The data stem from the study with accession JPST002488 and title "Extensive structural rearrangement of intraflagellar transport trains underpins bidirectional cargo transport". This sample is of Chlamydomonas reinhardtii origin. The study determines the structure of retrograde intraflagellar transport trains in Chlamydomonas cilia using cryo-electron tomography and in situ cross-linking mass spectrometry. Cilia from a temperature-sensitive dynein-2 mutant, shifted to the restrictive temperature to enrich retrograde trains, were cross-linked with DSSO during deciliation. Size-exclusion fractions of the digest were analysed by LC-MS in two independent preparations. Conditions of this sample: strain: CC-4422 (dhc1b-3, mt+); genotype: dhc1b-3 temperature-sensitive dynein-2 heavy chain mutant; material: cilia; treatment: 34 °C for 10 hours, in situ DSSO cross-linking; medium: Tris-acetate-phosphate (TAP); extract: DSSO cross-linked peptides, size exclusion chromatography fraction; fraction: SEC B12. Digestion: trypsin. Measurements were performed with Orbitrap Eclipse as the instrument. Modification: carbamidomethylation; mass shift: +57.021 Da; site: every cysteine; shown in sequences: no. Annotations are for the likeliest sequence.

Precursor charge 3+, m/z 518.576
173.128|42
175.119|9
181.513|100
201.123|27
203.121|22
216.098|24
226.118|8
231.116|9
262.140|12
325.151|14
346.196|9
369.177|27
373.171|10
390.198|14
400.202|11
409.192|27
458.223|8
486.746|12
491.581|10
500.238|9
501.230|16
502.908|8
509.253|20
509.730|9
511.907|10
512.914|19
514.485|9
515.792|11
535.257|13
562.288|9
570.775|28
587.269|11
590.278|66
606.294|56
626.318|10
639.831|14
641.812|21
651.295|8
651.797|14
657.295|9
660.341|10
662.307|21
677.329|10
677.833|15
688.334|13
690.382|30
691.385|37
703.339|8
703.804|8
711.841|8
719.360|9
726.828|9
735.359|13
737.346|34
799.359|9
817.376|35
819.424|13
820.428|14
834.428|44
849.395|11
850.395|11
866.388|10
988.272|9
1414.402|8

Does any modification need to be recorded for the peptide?
No.

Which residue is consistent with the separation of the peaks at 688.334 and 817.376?
A gap of 129.042 fits glutamate (E), residue mass 129.043.

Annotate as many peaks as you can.
262.140 y2 | 390.198 y3 | 590.278 y5 | 737.346 y6 | 369.177 y6^2 | 866.388 y7 | 662.307 y11^2 | 711.841 y12^2 | 231.116 b2 | 688.334 b6 | 817.376 b7 | 409.192 b7^2 | 373.171 y3-NH3 | 501.230 y4-H2O | 799.359 b7-H2O | 509.730 b9-NH3^2 | 203.121 a2 | 660.341 a6 | 458.223 KEAE internal

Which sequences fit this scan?
MVKEAEEFAEQDK (prob. 0.99)

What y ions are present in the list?
y2, y3, y5, y6, y7, y11 and y12.

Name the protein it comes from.
Uncharacterized protein (CHLRE_02g080600v5, A0A2K3E0I1), residues 570 to 582; it is shared, with other genes numbering 1.

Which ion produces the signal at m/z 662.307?
m/z 662.307 is identified as y11^2, representing the last 11 residues (KEAEEFAEQDK), charge 2+.

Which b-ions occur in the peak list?
b2, b6 and b7.